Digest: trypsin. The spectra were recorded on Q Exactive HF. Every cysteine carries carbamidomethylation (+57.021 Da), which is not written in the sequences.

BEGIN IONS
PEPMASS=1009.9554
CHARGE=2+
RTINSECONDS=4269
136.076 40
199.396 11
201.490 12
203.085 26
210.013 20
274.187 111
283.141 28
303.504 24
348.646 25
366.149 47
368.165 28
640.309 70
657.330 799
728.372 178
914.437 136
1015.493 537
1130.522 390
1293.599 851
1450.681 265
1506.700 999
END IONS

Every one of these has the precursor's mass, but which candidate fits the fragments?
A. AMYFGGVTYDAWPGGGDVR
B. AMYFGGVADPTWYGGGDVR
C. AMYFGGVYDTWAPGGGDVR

C - AMYFGGVYDTWAPGGGDVR.

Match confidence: 99%
Ion assignments: {"immonium Y": 136.08, "b2": 203.09, "y2": 274.19, "int(APGG)": 283.14, "b3": 366.15, "y7-NH3": 640.31, "y7": 657.33, "y8": 728.37, "y9": 914.44, "y10": 1015.49, "y11": 1130.52, "y12": 1293.60, "y15": 1506.70}